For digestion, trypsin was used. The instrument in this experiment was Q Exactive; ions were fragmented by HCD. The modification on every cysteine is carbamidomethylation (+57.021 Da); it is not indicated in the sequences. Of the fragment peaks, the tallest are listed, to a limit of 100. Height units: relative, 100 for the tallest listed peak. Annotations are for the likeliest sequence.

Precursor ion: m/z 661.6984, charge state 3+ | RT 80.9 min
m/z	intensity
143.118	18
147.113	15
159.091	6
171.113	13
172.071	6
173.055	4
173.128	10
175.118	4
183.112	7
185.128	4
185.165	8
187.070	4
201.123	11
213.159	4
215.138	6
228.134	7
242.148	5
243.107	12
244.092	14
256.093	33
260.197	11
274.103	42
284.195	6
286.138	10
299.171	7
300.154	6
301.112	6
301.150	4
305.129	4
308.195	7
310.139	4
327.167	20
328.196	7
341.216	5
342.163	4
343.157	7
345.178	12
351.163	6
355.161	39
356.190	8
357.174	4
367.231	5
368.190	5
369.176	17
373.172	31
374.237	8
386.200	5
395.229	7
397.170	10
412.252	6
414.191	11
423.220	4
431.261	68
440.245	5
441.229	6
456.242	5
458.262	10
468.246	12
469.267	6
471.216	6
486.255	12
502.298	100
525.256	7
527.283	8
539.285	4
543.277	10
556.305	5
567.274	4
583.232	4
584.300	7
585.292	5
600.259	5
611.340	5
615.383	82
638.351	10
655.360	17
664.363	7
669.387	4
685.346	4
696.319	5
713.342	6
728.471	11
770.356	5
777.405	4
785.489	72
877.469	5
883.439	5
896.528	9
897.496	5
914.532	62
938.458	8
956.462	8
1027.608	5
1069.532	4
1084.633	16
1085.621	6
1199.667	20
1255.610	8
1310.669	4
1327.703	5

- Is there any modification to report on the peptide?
  None to report.

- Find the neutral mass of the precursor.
  Applying (m/z − 1.00728) × 3 yields 1982.073 Da.

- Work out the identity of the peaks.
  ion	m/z
y1	147.11
y2	260.20
y3	374.24
y4	431.26
y5	502.30
y6	615.38
y6^2	308.20
y7	728.47
y8	785.49
y9	914.53
y10	1027.61
y11	1084.63
y12	1199.67
y13^2	664.36
b2	173.06
b3	274.10
b4	373.17
b5	486.26
b6	543.28
b10	956.46
b13	1255.61
y9-H2O	896.53
y9-NH3	897.50
y13-H2O^2	655.36
b3-H2O	256.09
b4-H2O	355.16
b5-H2O	468.25
b7-H2O	638.35
b10-H2O	938.46
a4	345.18
a5	458.26
LG-CO internal	143.12
LG internal	171.11
GN internal	172.07
TV-CO internal	173.13
TV-H2O internal	183.11
LA internal	185.13
VL-CO internal	185.17
EG internal	187.07
TV internal	201.12
VL internal	213.16
NI internal	228.13
IQ internal	242.15
AGN internal	243.11
QD internal	244.09
LGI internal	284.20
DGI internal	286.14
GIQ internal	299.17
GIE internal	300.15
QDG internal	301.11
LAGN internal	356.19
IQD internal	357.17
LGIQ internal	412.25

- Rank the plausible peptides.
  GDTVLGIQDGIEGLLAGNIK
Match confidence: 0.99